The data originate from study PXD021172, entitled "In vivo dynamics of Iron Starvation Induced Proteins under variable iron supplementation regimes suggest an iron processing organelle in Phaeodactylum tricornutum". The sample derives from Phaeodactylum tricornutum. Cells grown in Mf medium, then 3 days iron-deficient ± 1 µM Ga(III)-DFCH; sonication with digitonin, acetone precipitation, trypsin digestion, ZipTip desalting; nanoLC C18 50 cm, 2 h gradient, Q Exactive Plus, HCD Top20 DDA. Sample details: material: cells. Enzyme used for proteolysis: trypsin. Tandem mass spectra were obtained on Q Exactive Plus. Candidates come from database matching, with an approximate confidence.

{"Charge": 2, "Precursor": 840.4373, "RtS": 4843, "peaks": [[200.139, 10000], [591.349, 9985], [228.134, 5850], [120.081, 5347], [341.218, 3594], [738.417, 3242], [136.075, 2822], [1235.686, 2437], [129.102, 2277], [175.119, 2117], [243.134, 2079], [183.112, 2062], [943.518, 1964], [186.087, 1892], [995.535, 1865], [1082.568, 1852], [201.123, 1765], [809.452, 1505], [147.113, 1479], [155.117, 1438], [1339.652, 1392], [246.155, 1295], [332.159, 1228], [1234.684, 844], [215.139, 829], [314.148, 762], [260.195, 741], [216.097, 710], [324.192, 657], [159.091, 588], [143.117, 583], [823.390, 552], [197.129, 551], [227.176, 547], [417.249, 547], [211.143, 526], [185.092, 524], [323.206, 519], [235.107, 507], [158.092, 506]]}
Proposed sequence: NLLEQSWAFPSFLK
Confidence in the match: fairly confident, 90%
Mods: none
Formula: C81H118N18O21
Precursor error: -7.0 ppm
Backbone bonds with an ion: 9 of 13
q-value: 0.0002
Organism: Phaeodactylum tricornutum
Neutral mass: 1678.860 Da
Peak assignments:
m/z 200.139: a2
m/z 591.349: y5
m/z 228.134: b2
m/z 120.081: imm(F)
m/z 341.218: b3
m/z 738.417: y6
m/z 129.102: y1-H2O
m/z 243.134: internal LE
m/z 995.535: y8
m/z 1082.568: y9
m/z 809.452: y7
m/z 147.113: y1
m/z 1339.652: y11
m/z 332.159: internal FPS
m/z 215.139: internal LE-CO
m/z 314.148: internal FPS-H2O
m/z 260.195: y2
m/z 216.097: internal QS
m/z 324.192: b3-NH3
m/z 159.091: imm(W)
m/z 227.176: internal LL
m/z 185.092: internal PS
m/z 323.206: b3-H2O
m/z 235.107: internal SF